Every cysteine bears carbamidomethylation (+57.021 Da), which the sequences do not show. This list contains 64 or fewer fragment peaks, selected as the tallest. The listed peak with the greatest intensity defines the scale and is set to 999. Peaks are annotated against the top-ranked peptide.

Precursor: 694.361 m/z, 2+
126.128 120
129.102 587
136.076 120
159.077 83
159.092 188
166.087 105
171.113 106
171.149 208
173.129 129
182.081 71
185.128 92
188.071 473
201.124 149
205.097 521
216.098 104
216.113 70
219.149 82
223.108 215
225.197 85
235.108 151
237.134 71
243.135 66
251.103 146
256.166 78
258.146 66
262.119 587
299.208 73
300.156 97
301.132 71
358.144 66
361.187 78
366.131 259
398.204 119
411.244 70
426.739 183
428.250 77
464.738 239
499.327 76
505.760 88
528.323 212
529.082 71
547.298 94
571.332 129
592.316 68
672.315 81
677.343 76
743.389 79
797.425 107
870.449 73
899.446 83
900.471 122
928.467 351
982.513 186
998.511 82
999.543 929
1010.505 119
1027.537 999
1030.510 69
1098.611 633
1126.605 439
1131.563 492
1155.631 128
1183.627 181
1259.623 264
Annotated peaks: y1 (205.10), y2 (262.12), y3 (361.19), y9 (1030.51), y10 (1131.56), y11 (1259.62), b5 (571.33), b7 (797.43), b8 (928.47), b8 2+ (464.74), b9 (1027.54), b10 (1126.61), b11 (1183.63), b11 2+ (592.32), b4-NH3 (398.20), b9-NH3 (1010.51), b9-NH3 2+ (505.76), a8 (900.47), a9 (999.54), a10 (1098.61), a11 (1155.63), internal-TG (159.08), internal-VVG (256.17), internal-PEM (358.14), W immonium (159.09)
Match: KQTGRPEMVVGW - confident
Calculated mass: 1386.7078 Da; Intensity explained: 58%; Bonds covered: 9 of 11; Protein match: 26S proteasome non-ATPase regulatory subunit 14 (rpn-11, O76577); Species: Caenorhabditis elegans

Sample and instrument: The specimen is from Caenorhabditis elegans. Sample details: strain: syp-4::ha(ie29); gfp::cosa-1(meIs8); genotype: HA-tagged SYP-4, GFP-tagged COSA-1; material: meiotic nuclei from germline; time: young adult (48 hours after L1); medium: peptone-enriched nematode growth medium with E. coli OP50; treatment: bait: anti-HA antibody (SYP-4::HA); extract: anti-HA immunoprecipitation, in-gel digestion. The enzyme used for digestion was chymotrypsin.